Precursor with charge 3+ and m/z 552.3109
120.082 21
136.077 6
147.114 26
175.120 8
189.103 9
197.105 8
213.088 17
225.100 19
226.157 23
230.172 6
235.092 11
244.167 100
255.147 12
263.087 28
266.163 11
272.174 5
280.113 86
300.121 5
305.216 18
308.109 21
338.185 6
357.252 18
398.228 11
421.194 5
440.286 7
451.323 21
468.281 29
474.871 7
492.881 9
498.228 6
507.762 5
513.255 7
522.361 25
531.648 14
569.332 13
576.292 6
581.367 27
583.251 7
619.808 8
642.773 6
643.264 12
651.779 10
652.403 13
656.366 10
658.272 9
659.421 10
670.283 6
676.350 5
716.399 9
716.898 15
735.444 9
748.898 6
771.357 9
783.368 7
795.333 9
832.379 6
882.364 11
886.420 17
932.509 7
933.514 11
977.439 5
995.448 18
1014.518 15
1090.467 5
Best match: (+304.21)-M(+15.99)LSQSEHAK(+304.21) 0.90
Precursor error: +6.2 ppm
Intensity explained: 8%
Protein: Nesprin-1 (Syne1, Q6ZWR6)
Observed mass: 1653.911 Da
Order taken from the database: M1-E6
Peak identities: 305.216 is intact tag, 451.323 is y1, 522.361 is y2, 659.421 is y3

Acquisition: This sample is of Mus musculus origin. Conditions of this sample: run type: fraction series; material: hippocampus; fraction: 1. Enzyme: trypsin. Mass spectrometer Orbitrap Exploris 480, fragmentation HCD.